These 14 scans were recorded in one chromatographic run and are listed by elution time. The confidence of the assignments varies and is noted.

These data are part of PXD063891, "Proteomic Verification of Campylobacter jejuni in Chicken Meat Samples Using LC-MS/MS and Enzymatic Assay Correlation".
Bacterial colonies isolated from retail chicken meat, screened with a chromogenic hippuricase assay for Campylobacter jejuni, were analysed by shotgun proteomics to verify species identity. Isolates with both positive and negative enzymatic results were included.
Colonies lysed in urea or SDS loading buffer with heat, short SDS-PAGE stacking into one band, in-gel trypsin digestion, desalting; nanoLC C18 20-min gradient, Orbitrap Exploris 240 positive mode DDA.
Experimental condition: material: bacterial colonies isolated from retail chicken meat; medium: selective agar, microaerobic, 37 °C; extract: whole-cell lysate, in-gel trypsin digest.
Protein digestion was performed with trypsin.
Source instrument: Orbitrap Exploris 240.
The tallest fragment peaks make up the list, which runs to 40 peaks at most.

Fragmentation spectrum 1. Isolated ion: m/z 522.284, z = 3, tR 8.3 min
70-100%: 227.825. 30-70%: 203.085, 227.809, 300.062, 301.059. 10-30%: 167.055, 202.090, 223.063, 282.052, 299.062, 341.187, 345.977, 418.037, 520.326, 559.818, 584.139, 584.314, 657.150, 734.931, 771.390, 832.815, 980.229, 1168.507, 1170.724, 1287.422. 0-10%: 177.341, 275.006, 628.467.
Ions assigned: 771.390 is y7, 584.314 is b5, 341.187 is b6++ +P
Match: LREGQPIGAHVTMR - 60%

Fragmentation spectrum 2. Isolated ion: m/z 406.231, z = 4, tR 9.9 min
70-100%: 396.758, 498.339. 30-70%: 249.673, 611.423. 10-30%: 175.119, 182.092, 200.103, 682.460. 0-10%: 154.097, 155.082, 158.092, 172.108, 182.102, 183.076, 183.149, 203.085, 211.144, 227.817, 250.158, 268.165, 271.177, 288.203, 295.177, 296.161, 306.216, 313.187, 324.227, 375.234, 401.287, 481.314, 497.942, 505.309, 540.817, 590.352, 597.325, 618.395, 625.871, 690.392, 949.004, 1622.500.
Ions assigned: 175.119 is y1 +R, 375.234 is y3 +LS, 540.817 is y9++, 590.352 is y10++ +V, 625.871 is y11++ +A, 690.392 is y12++ +E, 158.092 is y1-NH3
Match: IEEAVALRDHLLSR - 85%

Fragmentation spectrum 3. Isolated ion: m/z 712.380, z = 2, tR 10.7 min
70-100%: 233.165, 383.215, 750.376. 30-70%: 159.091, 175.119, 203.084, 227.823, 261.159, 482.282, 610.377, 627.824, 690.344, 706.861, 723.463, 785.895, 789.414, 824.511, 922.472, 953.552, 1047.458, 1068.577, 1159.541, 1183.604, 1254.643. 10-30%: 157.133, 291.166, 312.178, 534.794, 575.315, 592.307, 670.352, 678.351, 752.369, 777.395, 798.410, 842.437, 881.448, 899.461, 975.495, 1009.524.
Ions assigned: 175.119 is y1 +R, 752.369 is y7, 922.472 is y9 +GL
Match: TSVTLGLASAAYNR - 60%

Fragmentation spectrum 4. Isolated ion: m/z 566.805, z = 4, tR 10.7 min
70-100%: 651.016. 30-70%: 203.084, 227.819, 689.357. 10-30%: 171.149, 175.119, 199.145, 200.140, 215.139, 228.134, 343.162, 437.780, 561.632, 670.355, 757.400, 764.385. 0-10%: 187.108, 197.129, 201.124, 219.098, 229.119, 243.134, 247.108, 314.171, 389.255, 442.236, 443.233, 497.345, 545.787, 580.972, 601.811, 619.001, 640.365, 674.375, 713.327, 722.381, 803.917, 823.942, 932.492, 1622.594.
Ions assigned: 175.119 is y1 +R, 601.811 is y11++, 764.385 is y14++ +PLD, 580.972 is y16+++ +GR, 651.016 is y18+++ +PL, 689.357 is y19+++ +D, 722.381 is y20+++ +V, 199.145 is b2 +VV, 314.171 is b3 +D, 823.942 is b16++, 171.149 is a2, 228.134 is int. GLG, 343.162 is int. DGLG
Match: VVDPLGRPLDGLGEVETEGRR - 90%

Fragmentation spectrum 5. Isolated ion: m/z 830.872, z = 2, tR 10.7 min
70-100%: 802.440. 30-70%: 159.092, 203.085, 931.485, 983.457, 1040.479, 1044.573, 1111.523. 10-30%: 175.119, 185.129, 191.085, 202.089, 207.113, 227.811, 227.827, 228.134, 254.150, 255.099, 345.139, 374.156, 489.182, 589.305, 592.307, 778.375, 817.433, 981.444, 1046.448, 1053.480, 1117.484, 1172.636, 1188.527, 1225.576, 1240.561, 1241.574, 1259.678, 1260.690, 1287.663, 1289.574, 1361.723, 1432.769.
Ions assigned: 175.119 is y1 +R, 983.457 is y8, 1040.479 is y9 +G, 1111.523 is y10 +A, 1240.561 is y11 +E, 207.113 is a2, 159.092 is imm(W), 1241.574 is y11 isotope
Match: AYWEAGPAYAEYNR - 90%

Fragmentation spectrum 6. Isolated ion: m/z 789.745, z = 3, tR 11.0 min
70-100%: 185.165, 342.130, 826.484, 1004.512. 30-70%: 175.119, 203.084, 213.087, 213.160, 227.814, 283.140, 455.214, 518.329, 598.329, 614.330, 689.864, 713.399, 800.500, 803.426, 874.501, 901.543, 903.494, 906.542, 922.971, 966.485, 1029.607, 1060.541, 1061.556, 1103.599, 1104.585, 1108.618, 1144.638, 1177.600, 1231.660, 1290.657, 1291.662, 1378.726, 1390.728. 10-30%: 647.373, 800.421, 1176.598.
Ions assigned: 175.119 is y1 +R, 800.500 is y7, 901.543 is y8 +T, 1029.607 is y10 +GA, 1144.638 is y11 +D, 213.160 is b2 +VL, 1060.541 is b10, 1290.657 is y12-NH3, 185.165 is a2, 1291.662 is y12-NH3 isotope
Match: VLDGKDFGLDYDGATGVEIVKR - 90%

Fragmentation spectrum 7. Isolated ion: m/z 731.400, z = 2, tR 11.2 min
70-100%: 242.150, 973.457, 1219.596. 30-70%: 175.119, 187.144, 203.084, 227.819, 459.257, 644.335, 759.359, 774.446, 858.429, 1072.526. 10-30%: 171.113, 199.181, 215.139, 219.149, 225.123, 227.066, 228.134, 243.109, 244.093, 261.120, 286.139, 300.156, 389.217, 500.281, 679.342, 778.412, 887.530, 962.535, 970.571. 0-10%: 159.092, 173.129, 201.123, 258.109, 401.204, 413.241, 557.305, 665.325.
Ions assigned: 459.257 is y5, 679.342 is y7 +GY, 778.412 is y8 +V, 962.535 is y10 +AL, 215.139 is b2 +TI, 401.204 is b4 +AD, 187.144 is a2
Match: TIADVALVGYPSAGK - 90%

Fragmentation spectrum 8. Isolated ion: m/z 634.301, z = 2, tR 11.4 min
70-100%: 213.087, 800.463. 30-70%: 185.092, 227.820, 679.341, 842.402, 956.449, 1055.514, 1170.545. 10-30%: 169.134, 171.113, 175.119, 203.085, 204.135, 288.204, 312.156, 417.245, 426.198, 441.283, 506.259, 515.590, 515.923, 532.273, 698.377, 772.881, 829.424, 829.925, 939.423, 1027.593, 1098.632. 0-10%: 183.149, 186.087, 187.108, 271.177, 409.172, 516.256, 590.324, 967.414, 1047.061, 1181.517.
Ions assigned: 175.119 is y1 +R, 288.204 is y2 +L, 417.245 is y3 +E, 532.273 is y4 +D, 679.341 is y5 +F, 842.402 is y6 +Y, 956.449 is y7 +N, 1055.514 is y8 +V, 1170.545 is y9 +D, 213.087 is b2 +PD, 312.156 is b3 +V, 426.198 is b4 +N, 271.177 is y2-NH3, 939.423 is y7-NH3, 409.172 is b4-NH3, 185.092 is a2
Match: PDVNYFDELR - 99%
Probably mixed in: GIAGGLPLSAVTGR [z=2] - 171.113 is b2, 590.324 is y6, 800.463 is y8, 1027.593 is y11, 1098.632 is y12

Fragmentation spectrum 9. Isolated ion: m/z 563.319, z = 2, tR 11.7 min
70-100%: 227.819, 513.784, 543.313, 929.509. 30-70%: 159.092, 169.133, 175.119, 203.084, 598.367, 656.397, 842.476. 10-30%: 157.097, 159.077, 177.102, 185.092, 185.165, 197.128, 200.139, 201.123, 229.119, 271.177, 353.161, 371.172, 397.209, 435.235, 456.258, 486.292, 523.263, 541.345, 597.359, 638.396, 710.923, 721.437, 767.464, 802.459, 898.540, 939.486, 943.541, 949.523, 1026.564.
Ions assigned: 486.292 is y4, 543.313 is y5 +G, 656.397 is y6 +L, 842.476 is y7 +W, 929.509 is y8 +S, 1026.564 is y9 +P, 513.784 is y9++, 197.128 is b2 +VP, 169.133 is a2, 157.097 is int. PS-CO, 185.092 is int. PS, 353.161 is int. PSW-H2O, 371.172 is int. PSW, 397.209 is int. GPLE, 159.092 is imm(W)
Match: VPSWLGPLEK - 99%

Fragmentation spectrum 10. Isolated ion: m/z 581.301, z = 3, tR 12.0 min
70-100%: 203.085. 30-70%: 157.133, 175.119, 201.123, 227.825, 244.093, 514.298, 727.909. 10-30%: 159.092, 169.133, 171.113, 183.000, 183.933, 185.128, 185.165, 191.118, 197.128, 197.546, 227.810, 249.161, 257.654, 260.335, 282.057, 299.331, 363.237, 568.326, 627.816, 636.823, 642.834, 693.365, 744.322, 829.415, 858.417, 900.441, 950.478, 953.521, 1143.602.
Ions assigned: 175.119 is y1 +R, 568.326 is y4 +FFV, 1143.602 is y9, 636.823 is y10++ +E, 693.365 is y11++ +L, 244.093 is b3 +AGD, 627.816 is y10-H2O++
Match: AGDLLEFGNEKFFVR - 90%

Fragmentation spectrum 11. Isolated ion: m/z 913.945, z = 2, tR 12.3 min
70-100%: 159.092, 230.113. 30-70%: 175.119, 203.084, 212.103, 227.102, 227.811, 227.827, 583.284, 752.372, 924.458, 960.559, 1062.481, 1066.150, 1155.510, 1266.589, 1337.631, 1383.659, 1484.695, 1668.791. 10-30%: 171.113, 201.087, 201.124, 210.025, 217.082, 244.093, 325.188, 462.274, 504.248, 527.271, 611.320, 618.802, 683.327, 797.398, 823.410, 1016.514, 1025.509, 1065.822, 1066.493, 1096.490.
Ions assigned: 462.274 is y4, 1096.490 is y10, 1266.589 is y12 +GL, 1337.631 is y13 +A, 1484.695 is y14 +F, 230.113 is b3 +GAT, 212.103 is b3-H2O, 325.188 is b4-H2O
Match: GATLFAGLDDESTSALMK - 90%

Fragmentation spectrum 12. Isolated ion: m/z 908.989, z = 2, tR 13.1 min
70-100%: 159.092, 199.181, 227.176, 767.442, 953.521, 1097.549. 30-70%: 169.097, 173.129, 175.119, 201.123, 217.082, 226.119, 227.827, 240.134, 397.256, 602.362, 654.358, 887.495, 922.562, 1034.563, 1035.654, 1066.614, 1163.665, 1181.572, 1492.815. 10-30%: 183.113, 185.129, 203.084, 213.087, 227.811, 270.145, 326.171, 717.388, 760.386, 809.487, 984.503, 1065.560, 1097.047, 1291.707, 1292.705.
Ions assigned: 1181.572 is y10, 760.386 is y13++ +PQL, 185.129 is b2 +LA
Match: LALPQLSEEDFINSLK - 30%; alternatively LALPQISEEDFINSLK - 30%
Probably mixed in: LLLEKPDLLLLDEPTNHLDAESVLWLEQHLK [z=4] - 227.176 is b2, 397.256 is y3, 654.358 is y5, 767.442 is y6, 922.562 is b8, 953.521 is y7

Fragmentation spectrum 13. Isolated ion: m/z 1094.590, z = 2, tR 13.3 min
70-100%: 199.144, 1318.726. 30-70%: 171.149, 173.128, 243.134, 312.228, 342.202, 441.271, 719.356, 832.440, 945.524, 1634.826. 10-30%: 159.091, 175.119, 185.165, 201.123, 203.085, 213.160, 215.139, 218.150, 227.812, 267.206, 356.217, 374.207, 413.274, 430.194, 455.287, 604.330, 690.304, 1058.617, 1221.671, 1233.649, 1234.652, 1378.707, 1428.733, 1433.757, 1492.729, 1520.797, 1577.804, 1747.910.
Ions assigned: 218.150 is y2 +AK, 604.330 is y6, 719.356 is y7 +D, 832.440 is y8 +L, 945.524 is y9 +L, 1058.617 is y10 +I, 1221.671 is y11 +Y, 1318.726 is y12 +P, 1433.757 is y13 +D, 1577.804 is y15 +GS, 1634.826 is y16 +G, 1747.910 is y17 +L, 199.144 is b2 +VV, 312.228 is b3 +L, 441.271 is b4 +E, 201.123 is y2-NH3, 171.149 is a2, 413.274 is a4, 185.165 is int. VL-CO, 213.160 is int. VL, 215.139 is int. LE-CO, 243.134 is int. LE, 342.202 is int. VLE, 356.217 is int. LEL, 374.207 is int. PYI, 455.287 is int. VLEL
Match: VVLELGGSDPYILLDTADVAK - 99%

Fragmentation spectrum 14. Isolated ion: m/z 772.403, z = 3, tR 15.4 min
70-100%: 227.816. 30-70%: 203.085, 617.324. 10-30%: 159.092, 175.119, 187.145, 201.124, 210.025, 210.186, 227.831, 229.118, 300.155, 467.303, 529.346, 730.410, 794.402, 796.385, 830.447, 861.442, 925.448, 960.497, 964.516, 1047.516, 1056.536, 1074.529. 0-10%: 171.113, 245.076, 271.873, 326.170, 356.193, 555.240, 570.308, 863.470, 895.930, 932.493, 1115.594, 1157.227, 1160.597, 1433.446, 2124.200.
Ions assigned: 617.324 is y6, 730.410 is y7 +I, 861.442 is y8 +M, 932.493 is y9 +A, 1047.516 is y10 +D, 1160.597 is y11 +I, 356.193 is b4, 796.385 is b8, 1056.536 is b10 +LF, 300.155 is int. IDA
Match: AAVNPDEVLFVIDAMIGQDAVK - 90%